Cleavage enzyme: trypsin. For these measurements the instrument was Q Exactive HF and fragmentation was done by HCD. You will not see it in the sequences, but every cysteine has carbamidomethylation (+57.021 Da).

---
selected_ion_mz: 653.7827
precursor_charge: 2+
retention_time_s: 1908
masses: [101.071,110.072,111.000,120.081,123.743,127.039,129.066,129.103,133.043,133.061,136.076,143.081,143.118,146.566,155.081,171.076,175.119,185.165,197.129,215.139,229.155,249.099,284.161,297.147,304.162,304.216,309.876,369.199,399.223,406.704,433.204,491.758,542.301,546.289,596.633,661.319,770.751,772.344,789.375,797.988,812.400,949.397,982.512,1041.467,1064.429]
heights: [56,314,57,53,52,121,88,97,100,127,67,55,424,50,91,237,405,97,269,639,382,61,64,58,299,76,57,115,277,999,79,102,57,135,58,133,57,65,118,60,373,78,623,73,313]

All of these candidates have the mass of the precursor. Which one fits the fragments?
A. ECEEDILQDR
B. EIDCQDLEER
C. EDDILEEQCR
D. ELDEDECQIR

B fits best.

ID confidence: 99%
Ion assignments: y1 175.119 | y2 304.162 | y3 433.204 | y4 546.289 | y5 661.319 | y6 789.375 | y7 949.397 | y8 1064.429 | y6-NH3 772.344 | a2 215.139 | imm Q 101.071 | imm C(cam) 133.043